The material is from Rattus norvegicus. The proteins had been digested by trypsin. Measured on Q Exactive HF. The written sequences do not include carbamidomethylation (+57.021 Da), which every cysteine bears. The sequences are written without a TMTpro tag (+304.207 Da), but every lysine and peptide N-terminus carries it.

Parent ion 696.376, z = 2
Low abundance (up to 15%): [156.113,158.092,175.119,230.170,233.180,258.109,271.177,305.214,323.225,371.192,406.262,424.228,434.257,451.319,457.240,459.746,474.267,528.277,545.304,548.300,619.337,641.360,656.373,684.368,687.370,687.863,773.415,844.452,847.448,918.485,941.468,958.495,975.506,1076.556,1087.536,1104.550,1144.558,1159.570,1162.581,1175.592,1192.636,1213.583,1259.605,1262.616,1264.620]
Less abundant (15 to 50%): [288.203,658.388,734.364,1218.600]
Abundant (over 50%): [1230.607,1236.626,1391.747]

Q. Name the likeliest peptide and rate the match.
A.
- ENADLAGELR (99%)

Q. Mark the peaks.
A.
ion	m/z
y1-NH3	158.092
y1	175.119
internal AGE	258.109
y2-NH3	271.177
y2	288.203
intact tag	305.214
internal ADLA	371.192
a1	406.262
b1	434.257
y4-NH3	457.240
y4	474.267
y5-NH3	528.277
y5	545.304
b2	548.300
b3	619.337
y6-NH3	641.360
y6	658.388
precursor-H2O²⁺	687.370
precursor-NH3²⁺	687.863
b4	734.364
y7	773.415
y8	844.452
b5	847.448
b6	918.485
y9-NH3	941.468
y9	958.495
b7	975.506
a8	1076.556
b8	1104.550
precursor	1391.747

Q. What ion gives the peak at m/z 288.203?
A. The ion y2 gives the peak at m/z 288.203; it corresponds to the last 2 residues (LR), charge 1+.

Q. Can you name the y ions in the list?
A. y1, y2, y4, y5, y6, y7, y8 and y9.

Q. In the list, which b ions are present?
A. b1, b2, b3, b4, b5, b6, b7 and b8.